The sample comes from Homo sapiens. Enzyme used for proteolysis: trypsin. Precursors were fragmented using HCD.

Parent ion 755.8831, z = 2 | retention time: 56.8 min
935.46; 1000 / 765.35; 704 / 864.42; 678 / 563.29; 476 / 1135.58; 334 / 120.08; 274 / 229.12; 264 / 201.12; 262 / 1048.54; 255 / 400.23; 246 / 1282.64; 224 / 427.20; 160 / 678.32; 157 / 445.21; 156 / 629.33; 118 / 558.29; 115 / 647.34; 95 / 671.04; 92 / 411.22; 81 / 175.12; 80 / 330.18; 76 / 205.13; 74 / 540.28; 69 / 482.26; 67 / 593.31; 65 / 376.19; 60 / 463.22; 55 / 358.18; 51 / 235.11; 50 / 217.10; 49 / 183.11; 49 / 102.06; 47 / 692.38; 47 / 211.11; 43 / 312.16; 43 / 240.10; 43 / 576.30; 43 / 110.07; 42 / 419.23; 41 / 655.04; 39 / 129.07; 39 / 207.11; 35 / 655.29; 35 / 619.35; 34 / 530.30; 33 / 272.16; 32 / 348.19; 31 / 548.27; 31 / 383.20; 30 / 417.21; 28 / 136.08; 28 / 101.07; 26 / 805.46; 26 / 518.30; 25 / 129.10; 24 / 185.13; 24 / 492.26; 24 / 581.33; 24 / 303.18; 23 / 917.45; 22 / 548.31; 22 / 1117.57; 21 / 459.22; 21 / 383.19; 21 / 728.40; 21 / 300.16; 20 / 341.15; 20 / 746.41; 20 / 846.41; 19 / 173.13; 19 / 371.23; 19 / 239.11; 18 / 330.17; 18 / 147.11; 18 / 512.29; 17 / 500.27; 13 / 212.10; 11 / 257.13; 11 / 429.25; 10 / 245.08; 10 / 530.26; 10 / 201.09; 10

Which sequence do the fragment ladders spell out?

In neutral form, the 2+ precursor at m/z 755.8831 has a mass of 1509.752 Da.

Stepping through the y ions from the C-terminus, beginning from water plus a proton (19.018):
y1 175.12: +156.10 = R
y2 303.18: +128.06 = Q
y3 400.23: +97.05 = P
y4 563.29: +163.06 = Y
y5 678.32: +115.03 = D
y6 765.35: +87.03 = S
y7 864.42: +99.07 = V
y8 935.46: +71.04 = A
y9 1048.54: +113.08 = L/I
y10 1135.58: +87.04 = S
y11 1282.64: +147.06 = F
MH+ - last y ion: 228.12 = a gap consistent with D + L/I, or E + V

b ladder, read from the N-terminal end, beginning with a proton (1.007):
b2 229.12: +228.11 = a gap consistent with D + L/I, or E + V, or M + P
b3 376.19: +147.07 = F
b4 463.22: +87.03 = S
b5 576.30: +113.08 = L/I
b6 647.34: +71.04 = A
b7 746.41: +99.07 = V

What the steps support is <228.11>FSLAVSDYPQR; they leave the rest open. I and L are not distinguished.

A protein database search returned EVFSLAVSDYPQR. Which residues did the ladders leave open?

- EV: calculated 228.111, observed 228.11
The whole peptide comes to 1509.746 Da, against 1509.752 measured.

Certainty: 99%
Ion assignments: 935.46: y8 | 765.35: y6 | 864.42: y7 | 563.29: y4 | 1135.58: y10 | 120.08: F immonium | 229.12: b2 | 201.12: a2 | 1048.54: y9 | 400.23: y3 | 1282.64: y11 | 678.32: y5 | 445.21: b4-H2O | 629.33: b6-H2O | 558.29: b5-H2O | 647.34: b6 | 175.12: y1 | 376.19: b3 | 463.22: b4 | 358.18: b3-H2O | 235.11: internal FS | 217.10: internal FS-H2O | 102.06: a1 | 211.11: b2-H2O | 576.30: b5 | 419.23: internal FSLA | 207.11: internal FS-CO | 619.35: a6 | 272.16: internal SLA | 348.19: a3 | 383.20: y3-NH3 | 136.08: Y immonium | 101.07: Q immonium | 185.13: internal LA | 303.18: y2 | 917.45: y8-H2O | 548.31: a5 | 1117.57: y10-H2O | 459.22: y8-H2O(2+) | 728.40: b7-H2O | 746.41: b7 | 846.41: y7-H2O | 371.23: internal SLAV